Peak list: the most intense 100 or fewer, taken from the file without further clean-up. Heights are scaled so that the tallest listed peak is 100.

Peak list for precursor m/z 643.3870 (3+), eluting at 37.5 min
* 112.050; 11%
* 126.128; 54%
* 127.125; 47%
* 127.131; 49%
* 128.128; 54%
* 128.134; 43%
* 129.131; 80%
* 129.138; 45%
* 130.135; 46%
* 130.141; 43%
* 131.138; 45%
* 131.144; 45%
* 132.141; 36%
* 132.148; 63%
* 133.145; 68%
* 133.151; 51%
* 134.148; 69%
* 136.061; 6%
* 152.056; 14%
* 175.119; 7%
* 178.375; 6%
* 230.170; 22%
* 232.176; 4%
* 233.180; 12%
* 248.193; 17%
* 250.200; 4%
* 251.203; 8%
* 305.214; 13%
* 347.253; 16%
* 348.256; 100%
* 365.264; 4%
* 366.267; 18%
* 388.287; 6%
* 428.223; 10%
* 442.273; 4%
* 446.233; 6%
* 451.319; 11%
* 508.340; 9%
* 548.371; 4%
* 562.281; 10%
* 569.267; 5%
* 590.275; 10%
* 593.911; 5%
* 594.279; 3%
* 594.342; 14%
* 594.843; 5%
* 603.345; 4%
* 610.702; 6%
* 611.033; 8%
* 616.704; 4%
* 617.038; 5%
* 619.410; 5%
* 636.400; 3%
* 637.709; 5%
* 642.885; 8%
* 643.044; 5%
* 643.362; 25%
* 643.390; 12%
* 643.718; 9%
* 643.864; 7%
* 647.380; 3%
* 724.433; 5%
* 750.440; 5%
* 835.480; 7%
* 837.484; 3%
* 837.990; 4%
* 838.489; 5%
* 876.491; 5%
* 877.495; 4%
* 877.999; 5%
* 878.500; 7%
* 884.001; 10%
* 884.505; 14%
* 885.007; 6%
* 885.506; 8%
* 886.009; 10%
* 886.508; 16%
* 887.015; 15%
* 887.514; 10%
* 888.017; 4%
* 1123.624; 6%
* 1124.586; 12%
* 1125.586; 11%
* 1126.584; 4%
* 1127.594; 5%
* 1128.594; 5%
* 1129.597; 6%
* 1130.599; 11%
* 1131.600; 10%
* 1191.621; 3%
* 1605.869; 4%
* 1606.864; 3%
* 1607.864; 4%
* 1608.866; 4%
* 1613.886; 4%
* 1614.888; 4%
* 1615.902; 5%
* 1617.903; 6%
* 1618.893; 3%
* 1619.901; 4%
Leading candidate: (+304.21)-K(+304.21)GQGAQNQGK(+304.21) (strong, 90%)
Precursor error: -1.5 ppm | Bonds covered: 5 of 9 | Protein: Isoform RRp16.8 of Ribosome-binding protein 1 (Rrbp1, Q99PL5-5) | Position in protein: 200-209 | Order not shown by the fragments: K1-A5
Ions assigned:
reporter	126.13
reporter	127.13
reporter	127.13
reporter	128.13
reporter	128.13
reporter	129.13
reporter	129.14
reporter	130.14
reporter	130.14
reporter	131.14
reporter	131.14
reporter	132.14
reporter	132.15
reporter	133.15
reporter	133.15
reporter	134.15
intact tag	305.21
y_1	451.32
y_2	508.34
y_3	636.40
parent-NH3(3+)	637.71
parent(3+)	643.39
y_4	750.44
y_5	878.50

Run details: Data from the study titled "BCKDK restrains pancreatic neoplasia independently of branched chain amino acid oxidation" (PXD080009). The origin of the sample is Mus musculus. Digestion of the proteins employed trypsin. For these measurements the instrument was Orbitrap Fusion Lumos and fragmentation was done by HCD.